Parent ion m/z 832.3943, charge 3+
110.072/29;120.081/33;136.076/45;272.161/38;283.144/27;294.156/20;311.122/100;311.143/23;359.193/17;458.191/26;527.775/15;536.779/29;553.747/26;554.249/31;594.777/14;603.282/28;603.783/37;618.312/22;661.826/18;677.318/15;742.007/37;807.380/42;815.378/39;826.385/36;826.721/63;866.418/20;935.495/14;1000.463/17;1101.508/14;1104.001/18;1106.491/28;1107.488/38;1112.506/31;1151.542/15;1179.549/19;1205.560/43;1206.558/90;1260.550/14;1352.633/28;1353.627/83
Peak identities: 272.161 y3 | 359.193 y4 | 866.418 y8 | 1260.550 y11 | 1101.508 y19^2 | 1179.549 y21^2 | 294.156 b3 | 935.495 b9 | 536.779 b10^2 | 618.312 b11^2 | 661.826 b12^2 | 815.378 b14^2 | 1000.463 b17^2 | 1112.506 b19^2 | 527.775 b10-H2O^2 | 1104.001 b19-NH3^2 | 826.385 p-H2O^3 | 826.721 p-NH3^3 | 110.072 Imm-H | 120.081 Imm-F | 136.076 Imm-Y
Match: HGVLAQEISHYSFC[Carbamidomethyl]PLC[Carbamidomethyl]HSPVG, probability 90%
Molecular formula: C110H163N31O32S2 | Mass error: +3.6 ppm | Explained intensity: 43% | Cleavages seen: 10 of 21

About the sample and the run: Spectra were acquired by HCD fragmentation. The sample consists of synthetic peptides.